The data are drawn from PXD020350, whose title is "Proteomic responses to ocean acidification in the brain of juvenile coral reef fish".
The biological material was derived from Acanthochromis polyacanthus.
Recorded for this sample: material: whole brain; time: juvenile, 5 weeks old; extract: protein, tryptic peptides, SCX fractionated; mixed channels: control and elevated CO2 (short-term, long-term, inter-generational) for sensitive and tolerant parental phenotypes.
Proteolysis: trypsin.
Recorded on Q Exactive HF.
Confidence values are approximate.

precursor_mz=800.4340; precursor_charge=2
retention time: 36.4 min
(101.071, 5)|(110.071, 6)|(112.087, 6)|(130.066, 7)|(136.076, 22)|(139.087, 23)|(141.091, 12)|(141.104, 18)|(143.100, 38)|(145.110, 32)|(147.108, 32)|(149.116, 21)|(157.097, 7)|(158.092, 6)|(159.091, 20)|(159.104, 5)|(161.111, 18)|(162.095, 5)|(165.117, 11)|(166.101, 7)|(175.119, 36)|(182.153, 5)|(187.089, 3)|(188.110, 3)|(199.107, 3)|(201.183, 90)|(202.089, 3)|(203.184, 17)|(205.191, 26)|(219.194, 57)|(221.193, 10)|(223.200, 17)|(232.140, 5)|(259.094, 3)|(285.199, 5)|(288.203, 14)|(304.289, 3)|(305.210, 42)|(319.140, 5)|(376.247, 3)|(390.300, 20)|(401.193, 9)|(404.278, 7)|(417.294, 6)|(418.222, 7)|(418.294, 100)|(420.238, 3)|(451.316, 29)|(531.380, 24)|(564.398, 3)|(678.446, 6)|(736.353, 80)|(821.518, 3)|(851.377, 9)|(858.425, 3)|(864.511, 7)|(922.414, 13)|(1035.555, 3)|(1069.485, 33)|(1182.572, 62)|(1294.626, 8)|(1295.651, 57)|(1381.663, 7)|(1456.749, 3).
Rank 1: (itraq8)-IIFADGNFWGR (prob. 0.99)
Molecular formula: C69[13C]7H110N19[15N]O18 | Error: +1.4 ppm | Explained intensity: 42% | Backbone bonds with an ion: 8 of 10 | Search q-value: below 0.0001 | Protein match: Ornithine aminotransferase (A0A3Q1GDS3) | Observed mass: 1598.853 Da | Order not shown by the fragments: G6-F8
Ion assignments: 112.09 R-17 immonium, 158.09 y1-17, 159.09 W immonium, 175.12 y1, 232.14 y2, 305.21 intact tag, 319.14 internal GNF, 390.30 a1, 401.19 y3-17, 418.22 y3, 418.29 b1, 531.38 b2, 678.45 b3, 736.35 y6, 851.38 y7, 864.51 b5, 922.41 y8, 1069.49 y9, 1182.57 y10